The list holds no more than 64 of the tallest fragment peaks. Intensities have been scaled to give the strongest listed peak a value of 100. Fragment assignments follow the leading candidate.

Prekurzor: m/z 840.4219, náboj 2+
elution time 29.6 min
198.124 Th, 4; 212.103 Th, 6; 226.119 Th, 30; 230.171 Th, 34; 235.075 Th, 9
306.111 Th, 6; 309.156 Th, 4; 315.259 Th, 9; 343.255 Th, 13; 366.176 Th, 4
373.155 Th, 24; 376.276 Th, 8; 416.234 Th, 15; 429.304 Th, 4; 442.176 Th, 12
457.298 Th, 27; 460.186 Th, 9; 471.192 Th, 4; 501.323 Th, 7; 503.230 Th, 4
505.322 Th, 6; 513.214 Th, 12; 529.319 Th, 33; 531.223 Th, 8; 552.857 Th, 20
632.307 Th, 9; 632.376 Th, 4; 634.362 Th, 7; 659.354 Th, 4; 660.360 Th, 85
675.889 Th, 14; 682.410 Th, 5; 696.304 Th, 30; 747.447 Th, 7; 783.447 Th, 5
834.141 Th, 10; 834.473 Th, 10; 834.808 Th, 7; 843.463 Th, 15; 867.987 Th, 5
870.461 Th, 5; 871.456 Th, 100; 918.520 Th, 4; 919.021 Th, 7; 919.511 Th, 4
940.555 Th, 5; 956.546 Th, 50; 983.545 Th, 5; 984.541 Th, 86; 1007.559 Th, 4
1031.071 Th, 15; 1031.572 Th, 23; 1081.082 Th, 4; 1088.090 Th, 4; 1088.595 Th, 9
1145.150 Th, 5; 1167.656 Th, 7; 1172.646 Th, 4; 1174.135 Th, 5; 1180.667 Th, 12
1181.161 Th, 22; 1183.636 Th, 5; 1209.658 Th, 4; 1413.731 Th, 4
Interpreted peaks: 471.192 y4+, 696.304 y6+ +PQ, 416.234 b2+ +(tmt)-GE, 529.319 b3+ +I, 660.360 b4+ +M, 871.456 b6+ +PN, 984.541 b7+ +I, 1209.658 b9+ +PQ, 632.307 y6-CH4SO+, 501.323 a3+, 843.463 a6+, 956.546 a7+, 306.111 internal M(ox)SA, 373.155 internal PQM(ox), 460.186 internal PQM(ox)S, 531.223 internal PQM(ox)SA, 230.171 intact tag
Candidates, best first:
1. (tmt)-GEIMPNIPQM(ox)SAF, very high, 99%
Modified residues: a TMT 6/10/11-plex tag on the N-terminus and oxidation on M10
Error: +1.8 ppm
Share of listed intensity explained: 57%
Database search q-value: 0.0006
Protein match: Maltose/maltodextrin-binding periplasmic protein (malE, P0AEX9)
Location: 353-365
Precursor neutral mass: 1678.829 Da
Specificity: one end was not made by the enzyme
Order not fixed by the main ion series: G1-E2, P5-N6, P8-Q9, M10-F13

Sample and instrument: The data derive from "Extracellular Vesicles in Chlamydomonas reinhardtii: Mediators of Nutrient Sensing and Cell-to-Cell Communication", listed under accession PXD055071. Organism of origin: Chlamydomonas reinhardtii. Experimental condition: material: extracellular vesicles from culture medium. Enzyme used for proteolysis: trypsin. The instrument was Orbitrap Fusion, and the fragmentation method was HCD.